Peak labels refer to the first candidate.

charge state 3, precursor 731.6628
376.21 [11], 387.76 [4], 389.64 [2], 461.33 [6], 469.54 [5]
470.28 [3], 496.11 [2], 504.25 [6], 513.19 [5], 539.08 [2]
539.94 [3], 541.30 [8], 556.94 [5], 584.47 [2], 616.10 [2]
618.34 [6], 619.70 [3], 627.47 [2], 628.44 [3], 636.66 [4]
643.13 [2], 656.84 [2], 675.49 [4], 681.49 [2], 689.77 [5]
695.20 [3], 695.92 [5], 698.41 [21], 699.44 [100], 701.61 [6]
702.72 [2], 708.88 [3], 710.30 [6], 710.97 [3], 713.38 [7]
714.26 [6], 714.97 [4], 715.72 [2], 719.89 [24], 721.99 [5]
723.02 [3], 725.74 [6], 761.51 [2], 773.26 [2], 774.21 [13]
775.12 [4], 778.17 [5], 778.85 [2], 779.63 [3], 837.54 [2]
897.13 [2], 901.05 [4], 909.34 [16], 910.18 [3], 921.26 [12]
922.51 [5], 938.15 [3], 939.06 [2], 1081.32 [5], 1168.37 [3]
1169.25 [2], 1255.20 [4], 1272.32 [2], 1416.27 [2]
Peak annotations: 376.21 y1 +K(+229.16), 618.34 y3 +NQ, 778.17 y4 +C(+57.02), 556.94 y7(2+) +SSC(+57.02), 1272.32 y8 +C(+57.02), 636.66 y8(2+), 710.30 y9(2+) +F, 774.21 b5, 1081.32 b7 +FC(+57.02), 541.30 b7(2+), 1168.37 b8 +S, 909.34 b13(2+), 699.44 b10-H2O(2+), 921.26 b6 or y5-NH3, 775.12 b5 iso1, 1169.25 b8 iso1
Top hit: (+229.16)-NC(+57.02)GNVFC(+57.02)SSC(+57.02)C(+57.02)NQK(+229.16), probability 0.99
Mass error: +1.3 ppm | Matched intensity: 50% | Backbone bonds with an ion: 7 of 13 | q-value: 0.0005

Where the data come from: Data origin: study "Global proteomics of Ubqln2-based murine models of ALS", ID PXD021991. Organisms in this study: Homo sapiens and Mus musculus. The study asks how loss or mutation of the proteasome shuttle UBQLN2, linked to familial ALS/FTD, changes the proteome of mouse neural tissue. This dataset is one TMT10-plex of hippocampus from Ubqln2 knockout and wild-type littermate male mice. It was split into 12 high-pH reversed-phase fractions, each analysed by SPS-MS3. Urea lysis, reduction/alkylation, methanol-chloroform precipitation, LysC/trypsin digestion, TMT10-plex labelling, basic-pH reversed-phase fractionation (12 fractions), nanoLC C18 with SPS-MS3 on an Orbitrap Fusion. Proteolysis was carried out with trypsin. Method used for fragmentation: CID. Fragments were measured at unit resolution, so match them within 0.5 m/z.